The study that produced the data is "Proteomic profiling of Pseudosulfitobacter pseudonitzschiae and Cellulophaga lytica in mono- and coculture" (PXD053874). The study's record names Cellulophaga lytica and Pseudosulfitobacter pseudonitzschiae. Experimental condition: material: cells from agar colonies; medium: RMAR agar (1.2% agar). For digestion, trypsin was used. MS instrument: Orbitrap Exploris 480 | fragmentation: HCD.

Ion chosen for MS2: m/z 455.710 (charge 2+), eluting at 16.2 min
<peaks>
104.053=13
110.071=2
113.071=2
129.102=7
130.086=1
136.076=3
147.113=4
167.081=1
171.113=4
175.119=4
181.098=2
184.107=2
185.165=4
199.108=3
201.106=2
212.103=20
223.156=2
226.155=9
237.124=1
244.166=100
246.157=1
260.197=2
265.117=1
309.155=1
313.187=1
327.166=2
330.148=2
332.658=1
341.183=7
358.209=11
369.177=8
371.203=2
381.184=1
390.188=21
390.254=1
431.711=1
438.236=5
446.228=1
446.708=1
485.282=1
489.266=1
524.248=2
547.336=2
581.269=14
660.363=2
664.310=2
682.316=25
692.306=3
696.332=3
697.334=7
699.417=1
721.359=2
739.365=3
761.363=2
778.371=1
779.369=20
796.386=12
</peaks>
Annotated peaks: y1 +R 175.119; y4 +SFD 524.248; y5 +G 581.269; y6 +T 682.316; y7 +P 779.369; y7++ 390.188; b3 +MPT 330.148; y6-H2O 664.310; y6-H2O++ 332.658; y7-H2O 761.363; y7-H2O++ 381.184; a2 201.106; imm M 104.053
Best match: MPTGSFDR (confident)
Modifications: none
Chemical formula: C38H59N11O13S
Monoisotopic mass: 909.4015 Da
Share of listed intensity explained: 31%
Bonds covered: 5 of 7
Protein: Transporter (Celly_0908, F0RDJ2)
Location: 158-165
Organism: Cellulophaga lytica
Neutral mass: 909.405 Da